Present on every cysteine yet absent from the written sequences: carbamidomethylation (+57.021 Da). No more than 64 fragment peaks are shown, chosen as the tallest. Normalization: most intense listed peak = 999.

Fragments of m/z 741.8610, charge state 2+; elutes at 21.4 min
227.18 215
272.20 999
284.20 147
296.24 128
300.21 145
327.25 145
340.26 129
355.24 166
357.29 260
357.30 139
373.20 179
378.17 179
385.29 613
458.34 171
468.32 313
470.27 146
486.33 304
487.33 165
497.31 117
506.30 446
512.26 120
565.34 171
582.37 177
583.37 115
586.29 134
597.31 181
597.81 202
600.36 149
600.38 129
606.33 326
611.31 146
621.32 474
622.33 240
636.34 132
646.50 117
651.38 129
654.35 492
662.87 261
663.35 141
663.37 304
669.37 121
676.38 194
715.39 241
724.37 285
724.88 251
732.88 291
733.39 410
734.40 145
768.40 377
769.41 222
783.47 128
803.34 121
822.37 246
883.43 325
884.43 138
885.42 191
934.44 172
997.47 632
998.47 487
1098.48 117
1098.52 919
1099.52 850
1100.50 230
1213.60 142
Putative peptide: TGLLTNDFDDIMK
How sure: firm
Competing matches: n/a
Modified residues: none; Elemental formula: C64H103N15O23S; Calculated monoisotopic mass: 1481.7072 Da; Error: +0.2 ppm; Share of listed intensity explained: 52%; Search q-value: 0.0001; Neutral mass: 1481.707 Da; Residues the ladder does not order: T1-G2, D10-K13
Marked peaks: y(4) = 506.30 | y(5) = 621.32 | y(6) = 768.40 | y(7) = 883.43 | y(8) = 997.47 | y(9) = 1098.52 | y(10)²⁺ = 606.33 | y(11)²⁺ = 662.87 | b(3) = 272.20 | b(4) = 385.29 | b(5) = 486.33 | b(6) = 600.36 | b(7) = 715.39 | y(3)-H2O = 373.20 | b(5)-H2O = 468.32 | b(6)-H2O = 582.37 | a(4) = 357.29 | a(5) = 458.34 | precursor-H2O²⁺ = 732.88 | y(5) M+1 = 622.33 | y(6) M+1 = 769.41 | y(7) M+1 = 884.43 | y(8) M+1 = 998.47

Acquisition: Material from Saccharomyces cerevisiae was analysed. The sample: strain: BY4741; material: isolated vacuoles; genotype: vps35 deletion; time: stationary phase. The sample was digested using trypsin. The fragment scans are low resolution (about ±0.5 m/z).